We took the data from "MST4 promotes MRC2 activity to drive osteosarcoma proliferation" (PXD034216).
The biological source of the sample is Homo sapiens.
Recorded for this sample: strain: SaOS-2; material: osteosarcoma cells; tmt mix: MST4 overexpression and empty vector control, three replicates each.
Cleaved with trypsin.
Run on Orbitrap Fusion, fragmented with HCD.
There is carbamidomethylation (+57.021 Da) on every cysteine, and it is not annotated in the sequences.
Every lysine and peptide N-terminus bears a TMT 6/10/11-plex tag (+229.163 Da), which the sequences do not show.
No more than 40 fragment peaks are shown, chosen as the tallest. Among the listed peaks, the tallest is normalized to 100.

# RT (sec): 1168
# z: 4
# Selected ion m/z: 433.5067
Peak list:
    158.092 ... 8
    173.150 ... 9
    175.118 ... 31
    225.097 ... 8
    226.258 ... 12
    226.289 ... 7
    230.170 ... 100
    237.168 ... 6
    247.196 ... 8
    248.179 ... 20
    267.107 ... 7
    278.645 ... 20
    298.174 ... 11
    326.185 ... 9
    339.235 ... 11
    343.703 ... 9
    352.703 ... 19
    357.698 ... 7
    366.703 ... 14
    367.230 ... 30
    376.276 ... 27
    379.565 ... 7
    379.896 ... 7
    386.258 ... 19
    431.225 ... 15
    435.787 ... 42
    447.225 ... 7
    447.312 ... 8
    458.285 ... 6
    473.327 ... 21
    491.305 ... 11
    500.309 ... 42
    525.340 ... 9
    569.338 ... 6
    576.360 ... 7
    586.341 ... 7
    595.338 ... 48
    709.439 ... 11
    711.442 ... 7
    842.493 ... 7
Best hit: HLDHEVAKPAR
Certainty: secure
Competing matches: -
Error: -0.9 ppm
Cleavages seen: 6 of 10
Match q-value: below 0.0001
Protein match: Angiopoietin-related protein 4 (ANGPTL4, Q9BY76)
Location: 151-161
Protein's organism: Homo sapiens
Measured neutral mass: 1729.998 Da
Peak identities: 175.118 is y1+, 386.258 is y5++, 435.787 is y6++, 500.309 is y7++, 379.565 is y8+++, 367.230 is b1+, 595.338 is b3+, 298.174 is b3++, 366.703 is b4++, 431.225 is b5++, 158.092 is y1-NH3+, 326.185 is y3-NH3+, 491.305 is y7-H2O++, 357.698 is b4-H2O++, 339.235 is a1+, 267.107 is internal HE, 230.170 is tag ion, 379.896 is y8+++ 13C